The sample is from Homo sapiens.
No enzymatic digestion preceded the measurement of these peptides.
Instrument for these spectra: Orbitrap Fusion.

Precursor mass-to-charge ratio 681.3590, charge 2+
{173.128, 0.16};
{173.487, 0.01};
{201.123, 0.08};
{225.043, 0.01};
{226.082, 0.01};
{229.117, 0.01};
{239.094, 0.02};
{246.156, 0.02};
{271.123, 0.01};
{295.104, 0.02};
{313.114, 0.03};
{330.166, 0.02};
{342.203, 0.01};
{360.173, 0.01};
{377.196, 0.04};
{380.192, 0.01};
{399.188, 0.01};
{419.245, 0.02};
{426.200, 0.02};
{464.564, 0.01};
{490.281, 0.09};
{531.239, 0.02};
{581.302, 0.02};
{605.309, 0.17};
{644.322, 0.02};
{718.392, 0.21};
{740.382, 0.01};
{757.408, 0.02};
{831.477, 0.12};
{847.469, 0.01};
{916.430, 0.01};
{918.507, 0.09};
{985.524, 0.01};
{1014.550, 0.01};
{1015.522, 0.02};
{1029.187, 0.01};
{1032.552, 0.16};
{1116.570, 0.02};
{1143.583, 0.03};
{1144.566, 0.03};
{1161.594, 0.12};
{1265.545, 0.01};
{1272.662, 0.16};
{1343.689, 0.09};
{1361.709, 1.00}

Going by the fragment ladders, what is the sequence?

Converting the precursor at m/z 681.3590 (2+) to neutral mass gives 1360.703 Da.

For the y series, read from the C-terminus and start from water plus a proton (19.018):
y2 246.156: +227.138 = a gap consistent with A + R, or L/I + N, or Q + V
y3 377.196: +131.040 = M
y4 490.281: +113.085 = L/I
y5 605.309: +115.028 = D
y6 718.392: +113.083 = L/I
y7 831.477: +113.085 = L/I
y8 918.507: +87.030 = S
y9 1032.552: +114.045 = N
y10 1161.594: +129.042 = E
Step from the final y ion to the whole peptide (MH+): 200.12 = a gap consistent with L/I + S, or T + V

We read the b series from the N-terminus, starting from a proton (1.007):
b2 201.123: +200.116 = a gap consistent with L/I + S, or T + V
b3 330.166: +129.043 = E
b5 531.239: +201.073 = a gap consistent with N + S
b6 644.322: +113.083 = L/I
b7 757.408: +113.086 = L/I
b9 985.524: +228.116 = a gap consistent with D + L/I, or E + V
b10 1116.570: +131.046 = M
b11 1272.662: +156.092 = R
Last b ion to whole peptide (MH+, less water): 71.04 = A

Result: <gap 200.116>ENSLLDLMRA, incomplete where a mass is shown. Mass does not tell L from I, so L stands for either.

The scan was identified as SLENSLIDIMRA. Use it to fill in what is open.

The gap of 200.116 is SL, calculated 200.116.
Total: 1360.702 Da calculated, 1360.703 Da from the precursor.

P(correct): 0.99
Fragment matches: y2 at 246.156; y3 at 377.196; y4 at 490.281; y5 at 605.309; y6 at 718.392; y7 at 831.477; y8 at 918.507; y9 at 1032.552; y10 at 1161.594; y10^2 at 581.302; b2 at 201.123; b3 at 330.166; b5 at 531.239; b6 at 644.322; b7 at 757.408; b9 at 985.524; b10 at 1116.570; b11 at 1272.662; y3-NH3 at 360.173; y9-NH3 at 1015.522; y10-H2O at 1143.583; y10-NH3 at 1144.566; b4-H2O at 426.200; b7-NH3 at 740.382; a2 at 173.128; p at 1361.709; internal ID at 229.117; internal LID at 342.203